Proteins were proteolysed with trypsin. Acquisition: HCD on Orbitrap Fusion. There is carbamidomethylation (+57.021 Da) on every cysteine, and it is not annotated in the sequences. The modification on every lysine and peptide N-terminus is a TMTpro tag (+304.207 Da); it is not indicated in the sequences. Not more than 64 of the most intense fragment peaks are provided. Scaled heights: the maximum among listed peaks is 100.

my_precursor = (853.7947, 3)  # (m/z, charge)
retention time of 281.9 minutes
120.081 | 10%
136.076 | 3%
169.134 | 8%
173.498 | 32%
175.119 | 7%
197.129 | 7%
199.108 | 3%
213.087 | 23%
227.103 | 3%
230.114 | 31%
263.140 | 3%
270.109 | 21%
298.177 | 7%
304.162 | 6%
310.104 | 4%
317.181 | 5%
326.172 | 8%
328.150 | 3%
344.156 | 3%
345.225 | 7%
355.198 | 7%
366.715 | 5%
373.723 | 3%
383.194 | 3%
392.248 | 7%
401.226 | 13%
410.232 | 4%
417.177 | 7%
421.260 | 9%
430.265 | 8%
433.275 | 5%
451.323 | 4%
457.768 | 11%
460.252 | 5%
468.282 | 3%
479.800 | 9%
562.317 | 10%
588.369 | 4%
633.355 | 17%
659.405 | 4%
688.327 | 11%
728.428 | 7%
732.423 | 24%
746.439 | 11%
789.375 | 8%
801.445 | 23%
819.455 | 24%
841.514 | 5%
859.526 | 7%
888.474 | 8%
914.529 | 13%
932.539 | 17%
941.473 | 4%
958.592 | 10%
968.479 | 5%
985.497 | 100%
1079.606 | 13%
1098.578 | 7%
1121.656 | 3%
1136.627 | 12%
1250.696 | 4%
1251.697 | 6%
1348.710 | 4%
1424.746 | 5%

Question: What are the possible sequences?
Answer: QEAVSLFGPDLIPVTPASEER [99%]

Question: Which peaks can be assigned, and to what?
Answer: 175.119 is y1+, 304.162 is y2+, 688.327 is y6+, 789.375 is y7+, 985.497 is y9+, 1098.578 is y10+, 433.275 is b1+, 562.317 is b2+, 633.355 is b3+, 732.423 is b4+, 819.455 is b5+, 932.539 is b6+, 1079.606 is b7+, 1136.627 is b8+, 1348.710 is b10+, 968.479 is y9-NH3+, 801.445 is b5-H2O+, 914.529 is b6-H2O+, 169.134 is internal PV-CO, 197.129 is internal PV, 199.108 is internal TP, 213.087 is internal PD, 270.109 is internal GPD, 298.177 is internal PVT, 326.172 is internal PDL, 383.194 is internal GPDL, 417.177 is internal FGPD, 120.081 is F immonium

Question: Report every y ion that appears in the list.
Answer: y1, y2, y6, y7, y9 and y10.

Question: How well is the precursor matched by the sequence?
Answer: Expected m/z 853.7924; deviation +2.7 ppm.